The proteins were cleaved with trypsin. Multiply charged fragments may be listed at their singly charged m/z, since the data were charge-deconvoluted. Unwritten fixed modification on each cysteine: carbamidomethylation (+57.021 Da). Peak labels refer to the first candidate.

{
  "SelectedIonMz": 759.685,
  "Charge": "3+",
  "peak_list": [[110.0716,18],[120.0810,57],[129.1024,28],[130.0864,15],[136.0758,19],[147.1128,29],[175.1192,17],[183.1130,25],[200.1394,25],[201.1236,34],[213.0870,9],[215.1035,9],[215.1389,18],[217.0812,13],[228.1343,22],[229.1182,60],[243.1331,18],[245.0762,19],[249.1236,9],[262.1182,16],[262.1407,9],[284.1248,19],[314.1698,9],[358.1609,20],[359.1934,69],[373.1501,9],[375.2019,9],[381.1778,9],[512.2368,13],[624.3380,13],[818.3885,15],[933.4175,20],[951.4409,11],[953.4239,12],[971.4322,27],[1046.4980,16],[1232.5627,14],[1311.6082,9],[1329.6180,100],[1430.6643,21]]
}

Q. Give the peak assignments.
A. {"147.1128": "y1 +K", "262.1407": "y2 +D", "359.1934": "y3 +P", "818.3885": "y7", "933.4175": "y8 +D", "1046.4980": "y9 +L", "1232.5627": "y11 +GE", "1329.6180": "y12 +P", "1430.6643": "y13 +T", "229.1182": "b2 +LD", "358.1609": "b3 +E", "129.1024": "y1-18", "130.0864": "y1-17", "1311.6082": "y12-18", "951.4409": "y17-18^2", "201.1236": "a2", "200.1394": "internal NL-28", "213.0870": "internal DP", "215.1389": "internal EL-28", "217.0812": "internal DT", "228.1343": "internal NL", "243.1331": "internal EL", "245.0762": "internal DE", "262.1182": "internal FN", "284.1248": "internal PGE", "375.2019": "internal FNL", "512.2368": "internal PGELD", "120.0810": "imm F"}

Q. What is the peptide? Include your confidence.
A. LDEFNLDTPGELDSEKDPDK [99%]

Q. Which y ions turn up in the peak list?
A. y1, y2, y3, y7, y8, y9, y11, y12 and y13.

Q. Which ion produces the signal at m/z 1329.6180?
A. The peak at m/z 1329.6180 comes from y12, that is, the last 12 residues (PGELDSEKDPDK), charge 1+.

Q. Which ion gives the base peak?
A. For m/z 1329.6180, the assignment is y12: the last 12 residues (PGELDSEKDPDK), charge 1+.